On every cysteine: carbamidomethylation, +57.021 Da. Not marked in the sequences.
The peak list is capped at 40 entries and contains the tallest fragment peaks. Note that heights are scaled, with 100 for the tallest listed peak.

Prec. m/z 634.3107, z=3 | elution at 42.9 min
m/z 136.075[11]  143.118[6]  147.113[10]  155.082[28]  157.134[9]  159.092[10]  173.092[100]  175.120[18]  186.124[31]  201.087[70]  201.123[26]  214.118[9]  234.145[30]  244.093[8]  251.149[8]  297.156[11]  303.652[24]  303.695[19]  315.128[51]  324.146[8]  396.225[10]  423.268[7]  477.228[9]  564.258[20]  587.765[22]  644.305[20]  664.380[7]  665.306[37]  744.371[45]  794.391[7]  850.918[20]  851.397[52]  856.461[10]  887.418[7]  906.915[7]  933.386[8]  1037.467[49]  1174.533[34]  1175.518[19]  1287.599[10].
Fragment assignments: 147.113 is y1 +K | 234.145 is y2 +S | 477.228 is y5 +GGE | 564.258 is y6 +S | 665.306 is y7 +T | 851.397 is y8 +W | 1037.467 is y9 +W | 1174.533 is y10 +H | 587.765 is y10++ | 1287.599 is y11 +L | 644.305 is y11++ | 744.371 is y13++ +TV | 850.918 is y15++ +NV | 201.087 is b2 +AE | 315.128 is b3 +N | 906.915 is y16-NH3++ | 173.092 is a2 | 186.124 is int. NV-CO | 201.123 is int. VT | 214.118 is int. NV | 244.093 is int. EN | 251.149 is int. LH | 324.146 is int. HW | 159.092 is imm(W)
Peptide candidates:
1. AENVTVLHWWTSGGESK | 99%
Modifications: none | Formula: C85H125N23O27 | Monoisotopic mass: 1899.9115 Da | Precursor error: -0.7 ppm | Precursor neutral mass: 1899.910 Da | Termini: one end was not made by the enzyme

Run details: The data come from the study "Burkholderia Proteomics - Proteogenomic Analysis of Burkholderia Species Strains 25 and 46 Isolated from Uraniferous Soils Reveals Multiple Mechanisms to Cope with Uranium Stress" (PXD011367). The material is from Burkholderia sp. H5.7(2011). Sample conditions: strain: SRS-46; genome: SAMN08567954; material: cells; treatment: uranyl nitrate; dose: 1000 µM uranium; time: 1 day; medium: 4 M medium with 0.04% yeast extract. Protease used: trypsin. The mass spectrometer was Q Exactive.